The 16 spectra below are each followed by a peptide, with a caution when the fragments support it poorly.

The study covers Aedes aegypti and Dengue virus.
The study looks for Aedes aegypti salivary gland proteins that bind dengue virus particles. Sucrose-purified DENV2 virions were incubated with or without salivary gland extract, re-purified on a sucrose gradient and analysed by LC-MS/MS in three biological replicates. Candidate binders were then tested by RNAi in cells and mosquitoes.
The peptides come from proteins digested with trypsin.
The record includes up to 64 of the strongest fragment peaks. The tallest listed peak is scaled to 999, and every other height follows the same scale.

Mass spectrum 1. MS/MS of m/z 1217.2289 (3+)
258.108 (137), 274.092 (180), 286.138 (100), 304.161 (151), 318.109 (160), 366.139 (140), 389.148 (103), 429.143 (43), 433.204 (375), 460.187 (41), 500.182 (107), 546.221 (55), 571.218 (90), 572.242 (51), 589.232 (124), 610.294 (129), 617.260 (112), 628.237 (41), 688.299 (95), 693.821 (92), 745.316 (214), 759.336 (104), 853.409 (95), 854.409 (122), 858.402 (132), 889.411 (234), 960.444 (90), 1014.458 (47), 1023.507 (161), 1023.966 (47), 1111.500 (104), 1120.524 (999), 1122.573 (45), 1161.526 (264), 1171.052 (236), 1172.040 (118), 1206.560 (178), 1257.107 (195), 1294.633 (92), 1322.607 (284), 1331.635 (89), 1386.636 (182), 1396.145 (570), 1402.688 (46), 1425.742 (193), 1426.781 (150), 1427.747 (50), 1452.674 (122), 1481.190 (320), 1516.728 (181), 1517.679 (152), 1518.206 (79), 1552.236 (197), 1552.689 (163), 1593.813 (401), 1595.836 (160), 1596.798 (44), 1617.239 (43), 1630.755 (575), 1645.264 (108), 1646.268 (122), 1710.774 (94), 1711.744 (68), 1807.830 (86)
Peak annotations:
304.161 y2 +ER
433.204 y3 +E
889.411 y7
960.444 y8 +A
1161.526 y10 +SN
1386.636 y12 +PQ
693.821 y12^2
1630.755 y14 +PF
1120.524 y20^2
1171.052 y21^2 +T
1206.560 y22^2 +A
1257.107 y23^2 +T
1322.607 y24^2 +M
1396.145 y25^2 +F
1452.674 y26^2 +I
1481.190 y27^2 +G
1516.728 y28^2 +A
1552.236 y29^2 +A
1645.264 y31^2 +GE
1710.774 y32^2 +M
546.221 b5
617.260 b6 +A
688.299 b7 +A
745.316 b8 +G
858.402 b9 +I
1014.458 y18-H2O^2
1111.500 y20-H2O^2
1172.040 b23-NH3^2
258.108 internal-GEA
389.148 internal-MGEA
610.294 internal-PPGSRD
Plausible peptides:
1. VEMGEAAGIFMTATPPGSRDPFPQSNAPIMDEER isolated at M+1 [0.99]
Mods: none | Share of listed intensity explained: 65% | Backbone bonds with an ion: 19 of 33

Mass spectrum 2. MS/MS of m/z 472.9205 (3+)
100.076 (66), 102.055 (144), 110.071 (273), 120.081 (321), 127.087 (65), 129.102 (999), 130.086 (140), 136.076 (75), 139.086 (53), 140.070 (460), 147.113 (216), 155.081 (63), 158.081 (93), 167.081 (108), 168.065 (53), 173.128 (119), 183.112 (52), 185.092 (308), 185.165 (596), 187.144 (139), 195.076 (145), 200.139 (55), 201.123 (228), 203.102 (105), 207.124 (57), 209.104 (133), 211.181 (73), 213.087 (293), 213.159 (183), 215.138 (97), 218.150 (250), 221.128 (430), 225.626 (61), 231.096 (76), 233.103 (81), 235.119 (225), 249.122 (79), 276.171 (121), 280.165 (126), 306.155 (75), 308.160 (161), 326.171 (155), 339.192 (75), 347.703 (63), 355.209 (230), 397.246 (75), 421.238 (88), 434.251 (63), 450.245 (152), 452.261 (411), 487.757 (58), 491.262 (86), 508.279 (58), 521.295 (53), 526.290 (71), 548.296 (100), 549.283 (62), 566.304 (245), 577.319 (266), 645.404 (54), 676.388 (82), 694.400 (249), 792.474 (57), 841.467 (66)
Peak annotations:
147.113 y1 +K
218.150 y2 +A
355.209 y3 +H
452.261 y4 +P
566.304 y5 +N
694.400 y6 +K
347.703 y6^2
841.467 y7 +F
421.238 y7^2
521.295 y9^2 +VT
129.102 y1-H2O
130.086 y1-NH3
200.139 y2-H2O
201.123 y2-NH3
434.251 y4-H2O
549.283 y5-NH3
339.192 y6-NH3^2
102.055 a1
306.155 internal-PHA
491.262 internal-TFKN
110.071 imm(H)
120.081 imm(F)
Plausible peptides:
1. EMLVTFKNPHAK isolated at M+2 [0.90]
Mods: none | Share of listed intensity explained: 43% | Backbone bonds with an ion: 8 of 11 | Protein match: Genome polyprotein (G3EMA1)

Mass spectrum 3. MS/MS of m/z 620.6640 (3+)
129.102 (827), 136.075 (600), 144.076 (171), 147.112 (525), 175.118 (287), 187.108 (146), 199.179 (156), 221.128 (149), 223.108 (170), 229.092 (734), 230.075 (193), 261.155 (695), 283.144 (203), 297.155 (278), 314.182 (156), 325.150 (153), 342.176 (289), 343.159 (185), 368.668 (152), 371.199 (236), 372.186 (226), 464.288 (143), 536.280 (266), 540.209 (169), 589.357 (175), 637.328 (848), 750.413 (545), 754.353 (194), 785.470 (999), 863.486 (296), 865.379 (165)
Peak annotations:
147.112 y1 +K
261.155 y2 +N
536.280 y4 +FQ
637.328 y5 +T
750.413 y6 +I
863.486 y7 +L
540.209 b4
129.102 y1-H2O
371.199 y3-H2O
372.186 y3-NH3
865.379 b7-NH3
283.144 a2
230.075 internal-ND
343.159 internal-NDL
136.075 imm(Y)
Plausible peptides:
1. FYNDLTQLLITFQNK isolated at M+2 [0.98]
Mods: none | Share of listed intensity explained: 58% | Backbone bonds with an ion: 7 of 14

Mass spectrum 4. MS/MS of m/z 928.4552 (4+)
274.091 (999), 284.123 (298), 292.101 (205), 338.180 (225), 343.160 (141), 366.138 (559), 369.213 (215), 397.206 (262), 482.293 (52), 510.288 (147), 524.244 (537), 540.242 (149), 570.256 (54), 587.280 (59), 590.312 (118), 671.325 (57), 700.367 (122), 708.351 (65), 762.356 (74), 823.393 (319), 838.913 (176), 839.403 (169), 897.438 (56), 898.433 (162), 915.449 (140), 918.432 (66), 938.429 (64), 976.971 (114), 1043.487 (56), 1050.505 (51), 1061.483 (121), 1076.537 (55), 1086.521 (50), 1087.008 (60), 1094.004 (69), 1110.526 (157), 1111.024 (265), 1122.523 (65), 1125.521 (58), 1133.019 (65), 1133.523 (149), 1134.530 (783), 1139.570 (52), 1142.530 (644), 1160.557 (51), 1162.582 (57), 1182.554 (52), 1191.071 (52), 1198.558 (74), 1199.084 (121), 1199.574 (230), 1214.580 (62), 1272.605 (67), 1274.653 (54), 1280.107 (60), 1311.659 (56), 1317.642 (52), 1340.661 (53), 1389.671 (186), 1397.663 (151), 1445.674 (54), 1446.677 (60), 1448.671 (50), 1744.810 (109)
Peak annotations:
338.180 y2 +YR
524.244 y4 +GE
823.393 y7 +AID
938.429 y8 +D
838.913 y14^2
976.971 y16^2 +FE
1094.004 y18^2 +SM(+15.99)
1142.530 y19^2 +P
1199.084 y20^2 +I
587.280 b5
700.367 b6 +I
915.449 b8 +NT
1198.558 b11 +PEG
1311.659 b12 +I
1110.526 y19-CH4SO^2
1133.523 y19-H2O^2
570.256 b5-NH3
897.438 b8-H2O
898.433 b8-NH3
284.123 internal-PEG
343.160 internal-LDN
397.206 internal-PEGI
510.288 internal-PEGII
1111.024 y19-CH4SO^2 13C
Plausible peptides:
1. MLLDNINTPEGIIPSM(+15.99)FEPEREKVDAIDGEYR isolated at M+3 [0.85]
2. none of these [0.15]
Mods: oxidation on M16 | Share of listed intensity explained: 44% | Backbone bonds with an ion: 13 of 31

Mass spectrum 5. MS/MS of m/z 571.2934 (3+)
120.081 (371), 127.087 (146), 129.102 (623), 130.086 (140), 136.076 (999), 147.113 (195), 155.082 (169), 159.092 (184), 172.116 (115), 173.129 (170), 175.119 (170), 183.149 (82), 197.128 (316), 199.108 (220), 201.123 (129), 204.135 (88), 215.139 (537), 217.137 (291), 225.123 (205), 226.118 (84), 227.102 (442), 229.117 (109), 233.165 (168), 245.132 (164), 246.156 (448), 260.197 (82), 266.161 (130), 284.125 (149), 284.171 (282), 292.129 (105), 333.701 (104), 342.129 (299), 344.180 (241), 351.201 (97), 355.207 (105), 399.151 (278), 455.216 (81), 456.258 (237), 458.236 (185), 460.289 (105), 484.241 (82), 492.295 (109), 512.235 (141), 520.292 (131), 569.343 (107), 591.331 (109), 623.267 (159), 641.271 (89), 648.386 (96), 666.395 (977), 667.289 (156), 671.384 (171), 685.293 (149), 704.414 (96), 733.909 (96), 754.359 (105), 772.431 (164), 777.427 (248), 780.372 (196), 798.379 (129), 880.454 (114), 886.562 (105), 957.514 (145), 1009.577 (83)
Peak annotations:
147.113 y1 +K
284.171 y2 +H
355.207 y3 +A
456.258 y4 +T
569.343 y5 +L
666.395 y6 +P
333.701 y6^2
957.514 y8 +YQ
641.271 b6
754.359 b7 +L
129.102 y1-H2O
130.086 y1-NH3
266.161 y2-H2O
648.386 y6-H2O
777.427 y7-NH3
225.123 b2-H2O
623.267 b6-H2O
215.139 a2
284.125 internal-GPE
342.129 internal-PED
399.151 internal-GPED
455.216 internal-PEDL
136.076 imm(Y)
Plausible peptides:
1. ELGPEDLYQPLTAHK isolated at M+1 [0.99]
Mods: none | Share of listed intensity explained: 48% | Backbone bonds with an ion: 8 of 14

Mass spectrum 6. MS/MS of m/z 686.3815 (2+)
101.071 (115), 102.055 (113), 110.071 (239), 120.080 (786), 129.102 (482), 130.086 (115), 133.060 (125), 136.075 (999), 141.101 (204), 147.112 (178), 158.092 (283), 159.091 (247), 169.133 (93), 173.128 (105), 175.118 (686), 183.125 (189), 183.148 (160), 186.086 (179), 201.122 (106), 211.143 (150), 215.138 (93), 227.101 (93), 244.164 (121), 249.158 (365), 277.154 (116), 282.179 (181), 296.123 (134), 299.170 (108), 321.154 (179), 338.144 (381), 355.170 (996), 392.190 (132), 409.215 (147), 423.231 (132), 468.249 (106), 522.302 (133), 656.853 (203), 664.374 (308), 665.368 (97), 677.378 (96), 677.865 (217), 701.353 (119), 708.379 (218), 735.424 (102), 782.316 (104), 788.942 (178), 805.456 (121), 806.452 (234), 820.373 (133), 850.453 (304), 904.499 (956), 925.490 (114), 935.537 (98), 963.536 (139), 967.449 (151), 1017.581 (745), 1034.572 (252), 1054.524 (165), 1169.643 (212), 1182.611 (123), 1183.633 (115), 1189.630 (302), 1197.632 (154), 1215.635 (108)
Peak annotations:
175.118 y1 +R
409.215 y3 +AY
522.302 y4 +L
708.379 y5 +W
904.499 y7 +PV
1017.581 y8 +L
1189.630 y10 +GD
183.125 b1 +(+26.02)-R
355.170 b3 +GD
468.249 b4 +L
664.374 b6 +PV
850.453 b7 +W
963.536 b8 +L
1034.572 b9 +A
1197.632 b10 +Y
158.092 y1-NH3
321.154 y2-NH3
392.190 y3-NH3
338.144 b3-NH3
935.537 a8
1169.643 a10
677.378 precursor-H2O^2
677.865 precursor-NH3^2
183.148 internal-LP-CO
211.143 internal-LP
136.075 imm(Y)
159.091 imm(W)
Plausible peptides:
1. (+26.02)-RGDLPVWLAYR [0.85]
2. none of these [0.15]
Mods: an acetaldehyde adduct on the N-terminus | Error: +1.9 ppm | Share of listed intensity explained: 58% | Backbone bonds with an ion: 8 of 10

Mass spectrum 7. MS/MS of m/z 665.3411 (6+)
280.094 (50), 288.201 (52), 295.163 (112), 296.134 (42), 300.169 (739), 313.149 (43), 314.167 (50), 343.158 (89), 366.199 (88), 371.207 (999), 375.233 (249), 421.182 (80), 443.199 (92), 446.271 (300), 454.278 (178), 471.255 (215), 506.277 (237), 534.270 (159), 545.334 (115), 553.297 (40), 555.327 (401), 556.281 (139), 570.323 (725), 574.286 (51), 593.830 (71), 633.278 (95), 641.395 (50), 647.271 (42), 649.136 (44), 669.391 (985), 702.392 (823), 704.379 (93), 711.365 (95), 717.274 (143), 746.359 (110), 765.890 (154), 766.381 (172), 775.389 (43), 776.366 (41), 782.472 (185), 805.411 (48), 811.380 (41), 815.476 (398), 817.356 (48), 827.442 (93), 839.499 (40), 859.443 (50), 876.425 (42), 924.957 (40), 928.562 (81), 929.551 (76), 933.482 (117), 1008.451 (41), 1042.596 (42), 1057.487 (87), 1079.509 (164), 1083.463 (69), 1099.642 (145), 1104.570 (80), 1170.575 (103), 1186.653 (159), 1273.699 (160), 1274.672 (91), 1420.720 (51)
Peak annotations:
454.278 y4
555.327 y5 +T
702.392 y6 +F
815.476 y7 +L
928.562 y8 +L
1042.596 y9 +N
1186.653 y11 +SG
593.830 y11^2
1273.699 y12 +S
1420.720 y13 +M(+15.99)
471.255 b4
570.323 b5 +V
669.391 b6 +V
782.472 b7 +L
839.499 b8 +G
775.389 b23^3
765.890 y14-H2O^2
766.381 y14-NH3^2
553.297 b5-NH3
641.395 a6
296.134 internal-TGH
343.158 internal-QDV
Plausible peptides:
1. KQDVVVLGSQEGAMHTALTGATEIQM(+15.99)SSGNLLFTGHLK isolated at M+2 [0.15]
2. KQDVVVLGSQEGAMHTALTGATEIQM(+15.99)SSGNILFTGHLK isolated at M+2 [0.15]
3. KQDVVVIGSQEGAMHTALTGATEIQM(+15.99)SSGNLLFTGHLK isolated at M+2 [0.15]
4. KQDVVVLGSQEGAMHTALTGATEIQ(+0.98)M(+15.99)SSGNLLFTGHLK isolated at M+1 [0.15]
5. none of these [0.40]

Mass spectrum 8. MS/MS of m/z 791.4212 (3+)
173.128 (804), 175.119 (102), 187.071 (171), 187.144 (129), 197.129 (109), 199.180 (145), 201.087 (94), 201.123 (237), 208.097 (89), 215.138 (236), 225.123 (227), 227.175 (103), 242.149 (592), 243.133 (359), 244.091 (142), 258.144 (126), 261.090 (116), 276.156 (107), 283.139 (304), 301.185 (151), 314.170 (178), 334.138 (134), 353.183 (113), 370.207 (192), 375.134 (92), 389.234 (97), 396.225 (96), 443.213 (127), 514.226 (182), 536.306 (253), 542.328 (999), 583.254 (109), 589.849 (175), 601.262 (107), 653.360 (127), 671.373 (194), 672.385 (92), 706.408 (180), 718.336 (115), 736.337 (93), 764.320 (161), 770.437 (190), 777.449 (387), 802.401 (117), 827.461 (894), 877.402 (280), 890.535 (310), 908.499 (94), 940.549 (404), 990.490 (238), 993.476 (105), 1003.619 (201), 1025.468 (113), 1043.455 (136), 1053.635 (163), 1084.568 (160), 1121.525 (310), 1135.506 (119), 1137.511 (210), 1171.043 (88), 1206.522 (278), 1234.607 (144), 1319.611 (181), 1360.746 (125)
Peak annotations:
542.328 y5
671.373 y6 +E
770.437 y7 +V
827.461 y8 +G
940.549 y9 +I
1053.635 y10 +I
243.133 b2 +IE
314.170 b3 +A
443.213 b4 +E
1043.455 b10
1206.522 b11 +Y
1319.611 b12 +I
653.360 y6-H2O
225.123 b2-H2O
215.138 a2
283.139 internal-PGQ
396.225 internal-PGQL
514.226 internal-PPFGD
601.262 internal-PPFGDS
Plausible peptides:
1. IEAEPPFGDSYIIIGVEPGQLK [0.99]
Mods: none | Error: +4.5 ppm | Share of listed intensity explained: 40% | Backbone bonds with an ion: 11 of 21

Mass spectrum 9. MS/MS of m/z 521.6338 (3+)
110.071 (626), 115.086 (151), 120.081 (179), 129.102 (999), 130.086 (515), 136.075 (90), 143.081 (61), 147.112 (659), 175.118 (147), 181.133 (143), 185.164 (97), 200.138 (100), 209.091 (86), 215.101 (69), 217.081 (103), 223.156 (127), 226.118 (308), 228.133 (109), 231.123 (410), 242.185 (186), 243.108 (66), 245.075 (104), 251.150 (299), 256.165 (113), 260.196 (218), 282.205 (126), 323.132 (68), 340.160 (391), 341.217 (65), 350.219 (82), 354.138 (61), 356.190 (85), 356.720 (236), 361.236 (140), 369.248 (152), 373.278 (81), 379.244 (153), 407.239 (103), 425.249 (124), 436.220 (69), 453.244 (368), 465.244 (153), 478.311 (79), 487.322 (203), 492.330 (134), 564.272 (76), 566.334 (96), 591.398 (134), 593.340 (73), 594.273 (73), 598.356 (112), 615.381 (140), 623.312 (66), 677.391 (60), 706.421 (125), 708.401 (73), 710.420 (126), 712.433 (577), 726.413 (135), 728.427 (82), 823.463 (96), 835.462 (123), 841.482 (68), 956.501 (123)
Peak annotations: -
Plausible peptides: no confident match

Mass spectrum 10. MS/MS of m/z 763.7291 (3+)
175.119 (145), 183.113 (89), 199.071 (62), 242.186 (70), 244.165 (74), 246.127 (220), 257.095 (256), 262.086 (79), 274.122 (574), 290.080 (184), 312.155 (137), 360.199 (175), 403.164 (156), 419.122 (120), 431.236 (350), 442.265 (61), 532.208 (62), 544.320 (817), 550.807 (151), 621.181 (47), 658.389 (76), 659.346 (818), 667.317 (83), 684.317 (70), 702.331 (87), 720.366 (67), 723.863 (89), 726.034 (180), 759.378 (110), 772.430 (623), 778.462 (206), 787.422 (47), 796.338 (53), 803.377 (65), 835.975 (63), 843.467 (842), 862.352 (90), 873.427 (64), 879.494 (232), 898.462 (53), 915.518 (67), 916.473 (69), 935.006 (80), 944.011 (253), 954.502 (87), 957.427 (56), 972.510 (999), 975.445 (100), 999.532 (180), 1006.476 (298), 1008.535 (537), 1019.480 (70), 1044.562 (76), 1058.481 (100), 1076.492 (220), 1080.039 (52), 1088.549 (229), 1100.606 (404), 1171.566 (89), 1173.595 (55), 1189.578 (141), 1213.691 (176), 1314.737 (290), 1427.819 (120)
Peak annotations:
175.119 y1 +R
360.199 y3 +AN
431.236 y4 +A
544.320 y5 +L
659.346 y6 +D
772.430 y7 +L
843.467 y8 +A
972.510 y9 +E
1100.606 y10 +K
550.807 y10^2
1213.691 y11 +L
1314.737 y12 +T
1427.819 y13 +L
778.462 y14^2 +K
835.975 y15^2 +D
879.494 y16^2 +S
944.011 y17^2 +E
1008.535 y18^2 +E
1088.549 y19^2 +C(+57.02)
726.034 y19^3
274.122 b2 +LC(+57.02)
403.164 b3 +E
532.208 b4 +E
975.445 b8
1076.492 b9 +T
1189.578 b10 +L
723.863 b12^2 +KE
759.378 b13^2 +A
873.427 b15^2 +LD
954.502 y9-H2O
935.006 y17-H2O^2
999.532 y18-H2O^2
1080.039 y19-NH3^2
957.427 b8-H2O
1058.481 b9-H2O
1171.566 b10-H2O
246.127 a2
242.186 internal-KL
262.086 internal-C(+57.02)E-CO
290.080 internal-C(+57.02)E
419.122 internal-C(+57.02)EE
442.265 internal-LKEA
Plausible peptides:
1. LC(+57.02)EESDKLTLKEALDLAANR [0.75]
2. none of these [0.25]

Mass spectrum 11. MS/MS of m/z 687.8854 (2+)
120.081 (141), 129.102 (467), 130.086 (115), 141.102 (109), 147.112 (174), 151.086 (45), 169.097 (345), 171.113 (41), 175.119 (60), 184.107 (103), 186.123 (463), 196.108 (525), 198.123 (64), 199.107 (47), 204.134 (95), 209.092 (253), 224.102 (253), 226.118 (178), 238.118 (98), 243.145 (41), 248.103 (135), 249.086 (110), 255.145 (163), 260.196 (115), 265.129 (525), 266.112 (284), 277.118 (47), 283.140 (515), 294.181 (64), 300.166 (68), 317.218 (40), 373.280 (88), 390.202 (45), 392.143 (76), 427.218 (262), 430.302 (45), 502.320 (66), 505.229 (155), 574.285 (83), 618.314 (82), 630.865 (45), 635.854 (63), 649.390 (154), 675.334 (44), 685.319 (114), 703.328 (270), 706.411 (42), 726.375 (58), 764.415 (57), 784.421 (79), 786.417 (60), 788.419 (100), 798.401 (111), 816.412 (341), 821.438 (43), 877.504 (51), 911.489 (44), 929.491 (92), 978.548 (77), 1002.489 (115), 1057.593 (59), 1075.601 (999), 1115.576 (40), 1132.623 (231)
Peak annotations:
147.112 y1 +K
260.196 y2 +I
373.280 y3 +L
502.320 y4 +E
649.390 y5 +F
764.415 y6 +D
877.504 y7 +L
978.548 y8 +T
1075.601 y9 +P
630.865 y10^2 +K(+57.02)
300.166 b2 +NK(+57.02)
726.375 b6
1002.489 b8 +FE
1115.576 b9 +L
129.102 y1-H2O
130.086 y1-NH3
1057.593 y9-H2O
283.140 b2-NH3
390.202 internal-FEL
392.143 internal-DFE
427.218 internal-PTLD
505.229 internal-LDFE
574.285 internal-PTLDF
703.328 internal-PTLDFE
120.081 imm(F)
Plausible peptides:
1. NK(+57.02)PTLDFELIK [0.65]
2. (+57.02)-NKPTLDFELIK [0.10]
3. none of these [0.25]

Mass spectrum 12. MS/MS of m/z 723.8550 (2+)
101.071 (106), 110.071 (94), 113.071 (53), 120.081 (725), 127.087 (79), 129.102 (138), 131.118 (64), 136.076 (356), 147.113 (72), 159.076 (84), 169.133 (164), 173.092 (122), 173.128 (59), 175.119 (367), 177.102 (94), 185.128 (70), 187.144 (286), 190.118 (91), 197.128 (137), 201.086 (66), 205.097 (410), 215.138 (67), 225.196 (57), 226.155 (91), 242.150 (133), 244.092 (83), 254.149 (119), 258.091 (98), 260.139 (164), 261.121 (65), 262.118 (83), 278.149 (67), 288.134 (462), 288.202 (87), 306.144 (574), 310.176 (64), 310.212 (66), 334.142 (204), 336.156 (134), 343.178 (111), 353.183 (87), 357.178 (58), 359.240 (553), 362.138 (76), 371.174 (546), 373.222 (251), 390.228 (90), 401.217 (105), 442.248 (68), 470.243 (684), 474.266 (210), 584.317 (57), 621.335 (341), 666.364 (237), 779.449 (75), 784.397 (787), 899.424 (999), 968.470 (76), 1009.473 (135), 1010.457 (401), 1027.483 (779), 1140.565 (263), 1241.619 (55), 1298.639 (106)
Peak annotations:
175.119 y1 +R
288.202 y2 +I
359.240 y3 +A
474.266 y4 +D
621.335 y5 +F
784.397 y6 +Y
899.424 y7 +D
1027.483 y8 +Q
1140.565 y9 +L
1241.619 y10 +T
1298.639 y11 +G
205.097 b2 +FG
306.144 b3 +T
1009.473 y8-H2O
1010.457 y8-NH3
288.134 b3-H2O
401.217 b4-H2O
177.102 a2
278.149 a3
159.076 internal-GT
185.128 internal-AI
187.144 internal-TL-CO
197.128 internal-TL-H2O
215.138 internal-TL
242.150 internal-LQ
244.092 internal-QD
334.142 internal-FDA
357.178 internal-LQD
101.071 imm(Q)
120.081 imm(F)
136.076 imm(Y)
Plausible peptides:
1. FGTLQDYFDAIR isolated at M+1 [0.99]
Mods: none | Share of listed intensity explained: 68% | Backbone bonds with an ion: 11 of 11

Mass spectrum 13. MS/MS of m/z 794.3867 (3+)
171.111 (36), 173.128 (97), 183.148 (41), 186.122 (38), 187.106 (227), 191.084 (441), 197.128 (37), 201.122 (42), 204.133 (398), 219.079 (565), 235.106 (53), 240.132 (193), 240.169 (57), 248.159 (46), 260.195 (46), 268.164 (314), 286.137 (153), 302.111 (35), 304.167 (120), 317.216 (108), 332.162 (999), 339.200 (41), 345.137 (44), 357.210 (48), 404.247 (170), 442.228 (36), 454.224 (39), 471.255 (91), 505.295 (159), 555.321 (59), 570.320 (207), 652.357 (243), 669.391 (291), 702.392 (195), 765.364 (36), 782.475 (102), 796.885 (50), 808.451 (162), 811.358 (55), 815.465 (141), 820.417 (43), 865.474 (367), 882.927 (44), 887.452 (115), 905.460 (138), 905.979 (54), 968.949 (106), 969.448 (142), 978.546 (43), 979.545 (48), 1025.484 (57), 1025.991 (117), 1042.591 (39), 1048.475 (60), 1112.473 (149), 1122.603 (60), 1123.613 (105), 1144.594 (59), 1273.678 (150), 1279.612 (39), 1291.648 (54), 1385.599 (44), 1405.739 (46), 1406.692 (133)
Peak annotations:
204.133 y2 +GK
317.216 y3 +I
404.247 y4 +S
505.295 y5 +T
652.357 y6 +F
808.451 y8 +GV
865.474 y9 +G
1122.603 y12 +GSL
1406.692 y14 +D(+21.98)F
796.885 y15^2 +W
882.927 y17^2 +TA
968.949 y19^2 +GD
1025.484 y20^2 +L
219.079 b2 +M(+15.99)A
332.162 b3 +I
186.122 y2-H2O
187.106 y2-NH3
268.164 b3-CH4SO
191.084 a2
304.167 a3
171.111 internal-LG
173.128 internal-SL-CO
201.122 internal-SL
286.137 internal-LGD
345.137 internal-GDTA
969.448 y19^2 13C
1025.991 y20^2 13C
Plausible peptides:
1. M(+15.99)AILGDTAWDFGSLGGVFTSIGK + a sodium ion in place of a proton (+21.982 Da) (site open) [0.40]
2. M(+15.99)AILGDTAWDFGSLGGVFTSLGK + a sodium ion in place of a proton (+21.982 Da) (site open) [0.40]
3. none of these [0.20]

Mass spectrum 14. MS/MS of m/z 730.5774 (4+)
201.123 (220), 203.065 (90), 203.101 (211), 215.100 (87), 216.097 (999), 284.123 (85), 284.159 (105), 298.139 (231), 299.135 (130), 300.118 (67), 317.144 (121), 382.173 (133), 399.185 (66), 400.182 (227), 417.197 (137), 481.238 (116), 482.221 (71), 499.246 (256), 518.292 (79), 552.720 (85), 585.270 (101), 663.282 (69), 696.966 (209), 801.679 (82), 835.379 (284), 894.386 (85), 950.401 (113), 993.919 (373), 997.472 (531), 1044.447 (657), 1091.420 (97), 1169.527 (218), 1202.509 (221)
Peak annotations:
518.292 y5
997.472 y12
499.246 y12^2
1169.527 y14 +GN(+0.98)
585.270 y14^2
835.379 y19^2
950.401 y21^2 +DD
993.919 y22^2 +S
1044.447 y23^2 +T
801.679 y26^3 +DSI
216.097 b2 +SQ
317.144 b3 +T
299.135 b3-H2O
300.118 b3-NH3
400.182 b4-H2O
201.123 internal-TV
203.065 internal-DS
203.101 internal-TT
215.100 internal-VD
417.197 internal-TTVD
Plausible peptides:
1. SQTTVDSITSDDGEEGKGN(+0.98)GGGGGGHGGKEK [0.90]
Mods: deamidation on N19 | Error: +1.5 ppm | Share of listed intensity explained: 76% | Backbone bonds with an ion: 10 of 30

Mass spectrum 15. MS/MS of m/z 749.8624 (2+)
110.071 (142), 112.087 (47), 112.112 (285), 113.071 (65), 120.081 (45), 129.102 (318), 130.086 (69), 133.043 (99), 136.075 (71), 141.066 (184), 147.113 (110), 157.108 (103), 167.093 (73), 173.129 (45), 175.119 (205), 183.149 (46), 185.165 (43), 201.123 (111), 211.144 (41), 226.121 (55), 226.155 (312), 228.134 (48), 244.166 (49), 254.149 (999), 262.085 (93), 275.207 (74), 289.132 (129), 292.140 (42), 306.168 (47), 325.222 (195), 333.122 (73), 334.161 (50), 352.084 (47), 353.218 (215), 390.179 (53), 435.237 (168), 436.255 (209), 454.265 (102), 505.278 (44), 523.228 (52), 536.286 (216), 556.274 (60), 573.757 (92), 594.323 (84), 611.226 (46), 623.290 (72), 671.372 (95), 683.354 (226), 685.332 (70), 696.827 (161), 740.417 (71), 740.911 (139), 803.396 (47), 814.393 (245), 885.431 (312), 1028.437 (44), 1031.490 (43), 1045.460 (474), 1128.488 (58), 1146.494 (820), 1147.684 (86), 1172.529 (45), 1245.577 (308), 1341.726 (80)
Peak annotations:
147.113 y1 +K
275.207 y2 +K
435.237 y3 +C(+57.02)
536.286 y4 +T
683.354 y5 +F
814.393 y6 +M
885.431 y7 +A
1045.460 y8 +C(+57.02)
573.757 y9^2 +T
1245.577 y10 +V
623.290 y10^2
141.066 b2 +(+26.02)-GG
254.149 b3 +I
353.218 b4 +V
454.265 b5 +T
685.332 b7 +C(+57.02)A
129.102 y1-H2O
130.086 y1-NH3
1028.437 y8-NH3
1128.488 y9-H2O
436.255 b5-H2O
113.071 a2
226.155 a3
325.222 a4
173.129 internal-VT-CO
201.123 internal-VT
262.085 internal-TC(+57.02)
289.132 internal-C(+57.02)K
333.122 internal-TC(+57.02)A
390.179 internal-TC(+57.02)K
120.081 imm(F)
133.043 imm(C(cam))
Plausible peptides:
1. (+26.02)-GGIVTC(+57.02)AMFTC(+57.02)KK [0.90]
Mods: an acetaldehyde adduct on the N-terminus, carbamidomethylation on C6 and carbamidomethylation on C11 | Error: -2.6 ppm | Share of listed intensity explained: 64% | Backbone bonds with an ion: 11 of 12

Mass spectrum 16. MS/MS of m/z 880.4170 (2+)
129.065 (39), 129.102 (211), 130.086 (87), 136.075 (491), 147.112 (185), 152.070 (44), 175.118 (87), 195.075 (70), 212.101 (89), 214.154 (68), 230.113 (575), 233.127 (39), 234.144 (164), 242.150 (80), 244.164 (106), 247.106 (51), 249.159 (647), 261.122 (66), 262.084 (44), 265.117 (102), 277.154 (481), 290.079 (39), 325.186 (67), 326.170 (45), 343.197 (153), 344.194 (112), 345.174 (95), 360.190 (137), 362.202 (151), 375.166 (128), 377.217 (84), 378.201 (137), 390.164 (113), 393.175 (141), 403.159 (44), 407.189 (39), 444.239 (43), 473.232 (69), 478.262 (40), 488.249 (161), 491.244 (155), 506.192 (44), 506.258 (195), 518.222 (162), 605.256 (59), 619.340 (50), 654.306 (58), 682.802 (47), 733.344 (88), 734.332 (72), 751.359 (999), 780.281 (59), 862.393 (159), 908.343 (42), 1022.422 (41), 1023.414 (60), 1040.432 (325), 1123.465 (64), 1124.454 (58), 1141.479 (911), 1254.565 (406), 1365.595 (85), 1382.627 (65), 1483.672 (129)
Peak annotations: -
Plausible peptides: no peptide assigned